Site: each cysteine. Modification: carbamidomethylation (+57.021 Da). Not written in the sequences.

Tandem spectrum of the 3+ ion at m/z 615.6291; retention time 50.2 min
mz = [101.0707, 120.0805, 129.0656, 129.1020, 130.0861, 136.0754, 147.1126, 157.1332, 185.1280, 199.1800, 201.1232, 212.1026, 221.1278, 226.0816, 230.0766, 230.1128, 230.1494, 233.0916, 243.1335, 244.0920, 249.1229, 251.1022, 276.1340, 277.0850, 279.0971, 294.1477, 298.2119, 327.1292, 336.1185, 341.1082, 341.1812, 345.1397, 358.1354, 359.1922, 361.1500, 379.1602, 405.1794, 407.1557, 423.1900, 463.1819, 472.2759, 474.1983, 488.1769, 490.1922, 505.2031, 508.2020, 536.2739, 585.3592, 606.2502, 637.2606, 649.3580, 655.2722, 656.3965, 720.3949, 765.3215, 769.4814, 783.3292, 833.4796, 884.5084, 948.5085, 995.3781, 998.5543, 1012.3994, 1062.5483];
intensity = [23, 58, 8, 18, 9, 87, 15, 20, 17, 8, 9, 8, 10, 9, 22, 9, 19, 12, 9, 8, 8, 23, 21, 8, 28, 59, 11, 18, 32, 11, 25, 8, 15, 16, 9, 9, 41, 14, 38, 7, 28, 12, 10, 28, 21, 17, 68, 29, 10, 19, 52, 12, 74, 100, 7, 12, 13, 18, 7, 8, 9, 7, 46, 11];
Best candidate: YN[Deamidated]GATFQNDIALIEM[Oxidation]K 0.98
Monoisotopic mass: 1843.8662 Da
Precursor mass error: -0.4 ppm
Bond coverage: 14 of 15
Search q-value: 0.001
Neutral mass: 1843.865 Da
Fragment assignments: immonium Q = 101.0707, immonium F = 120.0805, internal GA = 129.0656, y1-H2O = 129.1020, y1-NH3 = 130.0861, immonium Y = 136.0754, y1 = 147.1126, internal IA-CO = 157.1332, internal IA = 185.1280, internal GAT-H2O = 212.1026, internal TF-CO = 221.1278, internal ND = 230.0766, internal GAT = 230.1128, y2-CH4SO = 230.1494, internal IE = 243.1335, internal N[Deamidated]GA = 244.0920, internal TF = 249.1229, a2 = 251.1022, internal FQ = 276.1340, internal EM[Oxidation] = 277.0850, b2 = 279.0971, y2 = 294.1477, internal IAL = 298.2119, b3 = 336.1185, internal N[Deamidated]GAT = 345.1397, internal QND = 358.1354, y3-CH4SO = 359.1922, a4 = 379.1602, y3-H2O = 405.1794, b4 = 407.1557, y3 = 423.1900, y4-CH4SO = 472.2759, b5-H2O = 490.1922, internal FQND = 505.2031, b5 = 508.2020, y4 = 536.2739, y5-CH4SO = 585.3592, b6-H2O = 637.2606, y5 = 649.3580, b6 = 655.2722, y6-CH4SO = 656.3965, y6 = 720.3949, b7-H2O = 765.3215, y7-CH4SO = 769.4814, b7 = 783.3292, y7 = 833.4796, y8-CH4SO = 884.5084, y8 = 948.5085, b9-NH3 = 995.3781, y9-CH4SO = 998.5543, b9 = 1012.3994, y9 = 1062.5483

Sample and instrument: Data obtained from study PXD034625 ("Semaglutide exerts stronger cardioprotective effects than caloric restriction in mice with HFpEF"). The sample was prepared from Mus musculus. Aged female mice were fed a high-fat diet with angiotensin II infusion to model HFpEF, then treated with semaglutide, vehicle or pair feeding, and compared with chow controls. Left ventricle and plasma proteomes were measured. Sample details: material: blood plasma. Digestion: trypsin. The peptide ions were fragmented by HCD.